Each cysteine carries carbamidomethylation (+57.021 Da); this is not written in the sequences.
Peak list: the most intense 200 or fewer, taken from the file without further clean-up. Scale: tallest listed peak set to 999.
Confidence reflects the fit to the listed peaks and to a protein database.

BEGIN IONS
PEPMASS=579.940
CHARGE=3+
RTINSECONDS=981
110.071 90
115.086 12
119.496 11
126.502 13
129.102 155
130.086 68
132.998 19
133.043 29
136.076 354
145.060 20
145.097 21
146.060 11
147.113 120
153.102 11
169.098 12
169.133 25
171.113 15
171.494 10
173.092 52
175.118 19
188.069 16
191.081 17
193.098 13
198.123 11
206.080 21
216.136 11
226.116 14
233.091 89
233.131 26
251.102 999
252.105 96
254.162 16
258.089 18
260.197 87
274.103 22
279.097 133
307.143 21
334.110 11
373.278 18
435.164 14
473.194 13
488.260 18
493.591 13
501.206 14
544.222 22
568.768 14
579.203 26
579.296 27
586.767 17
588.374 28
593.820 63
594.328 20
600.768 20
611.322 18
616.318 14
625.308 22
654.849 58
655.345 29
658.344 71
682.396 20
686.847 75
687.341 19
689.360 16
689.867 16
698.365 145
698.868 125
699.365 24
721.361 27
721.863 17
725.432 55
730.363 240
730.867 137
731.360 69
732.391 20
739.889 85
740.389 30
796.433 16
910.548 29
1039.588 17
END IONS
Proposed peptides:
- DYSGEM(ox)EGKHSQILK	99%
Mods: oxidation on M6
Formula: C73H116N20O27S
Matched intensity: 75%
Source protein: Dyslexia-associated protein KIAA0319-like protein (KIAA0319L, Q8IZA0)
Species: Homo sapiens
Observed mass: 1736.798 Da
Order not fixed by the main ion series: D1-Y2, G8-K9, S11-Q12
What each peak is: imm. H at 110.07, y1-H2O at 129.10, y1-NH3 at 130.09, imm. Y at 136.08, int(SG) at 145.06, y1 at 147.11, a2 at 251.10, a2 iso1 at 252.11, y2 at 260.20, int(SGE) at 274.10, b2 at 279.10, int(GEM(ox)) at 334.11, y3 at 373.28, y5 at 588.37, y10++ at 593.82, y12-CH4SO++ at 654.85, y12-CH4SO++ iso1 at 655.35, y11++ at 658.34, y12++ at 686.85, y13-CH4SO++ at 698.37, y13-CH4SO++ iso1 at 698.87, y13-CH4SO++ iso2 at 699.37, y13-H2O++ at 721.36, y13-H2O++ iso1 at 721.86, y6 at 725.43, y13++ at 730.36, y13++ iso1 at 730.87, y8 at 910.55, y9 at 1039.59

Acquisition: Organism: Homo sapiens. The data were collected using HCD fragmentation.